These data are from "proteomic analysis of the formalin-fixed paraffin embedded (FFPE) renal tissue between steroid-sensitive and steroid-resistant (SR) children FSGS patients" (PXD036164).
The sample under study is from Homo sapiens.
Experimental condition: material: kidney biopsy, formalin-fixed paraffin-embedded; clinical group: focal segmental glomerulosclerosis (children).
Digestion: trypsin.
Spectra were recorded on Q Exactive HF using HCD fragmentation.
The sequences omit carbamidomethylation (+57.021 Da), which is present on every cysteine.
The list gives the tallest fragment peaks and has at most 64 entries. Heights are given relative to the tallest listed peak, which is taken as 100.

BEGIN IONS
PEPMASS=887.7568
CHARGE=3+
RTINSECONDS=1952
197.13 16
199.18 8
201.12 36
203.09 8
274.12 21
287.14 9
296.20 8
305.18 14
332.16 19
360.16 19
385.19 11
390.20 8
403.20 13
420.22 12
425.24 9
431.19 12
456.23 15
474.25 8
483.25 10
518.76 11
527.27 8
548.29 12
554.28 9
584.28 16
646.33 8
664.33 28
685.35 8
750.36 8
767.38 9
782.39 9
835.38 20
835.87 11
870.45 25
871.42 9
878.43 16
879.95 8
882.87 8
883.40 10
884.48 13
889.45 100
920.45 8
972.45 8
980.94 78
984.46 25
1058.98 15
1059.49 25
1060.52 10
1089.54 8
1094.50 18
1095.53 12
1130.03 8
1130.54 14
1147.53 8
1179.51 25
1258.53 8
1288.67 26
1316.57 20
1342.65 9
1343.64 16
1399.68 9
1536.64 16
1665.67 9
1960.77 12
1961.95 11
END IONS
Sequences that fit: {"SIMAAAGVPVVEGYHGEDQSDQCLK": "firm, 99%"}
PTMs: only the fixed ones
Monoisotopic mass: 2660.2211 Da
Share of listed intensity explained: 42%
Bond coverage: 14 of 24
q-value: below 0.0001
Organism: Homo sapiens
Precursor neutral mass: 2660.249 Da
Fragment matches: 980.94 y17++ | 201.12 b2+ | 1179.51 y10+ | 274.12 internal MAA | 1316.57 y11+ | 332.16 b3+ | 1094.50 y20++ | 1536.64 y13+ | 584.28 b7-H2O+ | 1058.98 y19++ | 456.23 b5-H2O+ | 1130.54 y21++ isotope | 403.20 b4+ | 548.29 y4+ | 431.19 y7-NH3++ | 420.22 y3+ | 385.19 b4-H2O+ | 883.40 b18-H2O++ | 1665.67 y14+ | 474.25 b5+ | 750.36 y6+ | 527.27 b6-H2O+ | 1130.03 y21++ | 296.20 internal VPV | 882.87 y15++